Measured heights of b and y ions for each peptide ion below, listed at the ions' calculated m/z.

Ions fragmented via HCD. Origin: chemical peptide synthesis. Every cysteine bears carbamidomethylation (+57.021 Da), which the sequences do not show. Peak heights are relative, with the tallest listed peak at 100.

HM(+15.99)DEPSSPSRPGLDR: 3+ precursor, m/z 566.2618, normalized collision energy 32
175.119, 29 y1
285.102, 16 b2
400.129, 3 b3
449.249, 3 y8++
529.171, 13 b4
557.304, 13 y5
570.741, 3 b10++
584.807, 79 y11++
649.328, 58 y12++
706.842, 100 y13++
761.833, 11 b14++
780.360, 61 y14++

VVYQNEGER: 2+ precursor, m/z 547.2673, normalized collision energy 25
175.119, 3 y1
199.144, 47 b2
361.183, 7 y3
362.207, 5 b3
366.667, 2 y6++
448.199, 79 y7++
490.226, 4 y4
497.733, 9 y8++
604.269, 27 y5
732.327, 23 y6
895.390, 100 y7
994.459, 6 y8

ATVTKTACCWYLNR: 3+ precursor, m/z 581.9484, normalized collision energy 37
173.092, 37 b2
175.119, 32 y1
251.155, 2 b5++
272.160, 1 b3
289.162, 23 y2
373.208, 4 b4
402.246, 59 y3
501.303, 4 b5
536.229, 2 y7++
565.309, 100 y4
602.351, 4 b6
673.388, 3 b7
686.318, 15 y10++
728.342, 2 b12++
736.842, 11 y11++
751.389, 43 y5
786.377, 3 y12++
833.419, 3 b8
911.419, 27 y6
993.449, 3 b9
1071.450, 29 y7
1142.487, 38 y8
1243.535, 53 y9
1371.630, 6 y10
1472.677, 2 y11

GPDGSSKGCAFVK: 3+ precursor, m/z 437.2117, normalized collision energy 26
147.113, 18 y1
155.081, 21 b2
246.181, 7 y2
270.108, 13 b3
405.221, 9 y7++
448.737, 8 y8++
492.253, 10 y9++
520.763, 41 y10++
578.277, 100 y11++
681.339, 17 y6

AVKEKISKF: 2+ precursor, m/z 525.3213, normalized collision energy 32
166.086, 16 y1
171.113, 25 b2
294.181, 17 y2
299.208, 5 b3
381.213, 20 y3
428.250, 15 b4
440.269, 100 y7++
442.782, 58 b8++
489.803, 27 y8++
494.297, 11 y4
556.345, 7 b5
622.392, 23 y5
669.429, 14 b6
751.435, 49 y6
756.461, 15 b7
879.530, 78 y7
884.556, 3 b8
978.598, 2 y8

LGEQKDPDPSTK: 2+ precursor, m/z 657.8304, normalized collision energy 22
147.113, 1 y1
248.160, 2 y2
300.155, 2 b3
428.214, 5 b4
432.245, 100 y4
508.256, 4 y9++
556.309, 7 b5
572.778, 3 y10++
601.288, 5 y11++
644.325, 38 y6
671.336, 39 b6
759.352, 7 y7
883.416, 69 b8
887.447, 3 y8
1015.505, 1 y9
1168.548, 1 b11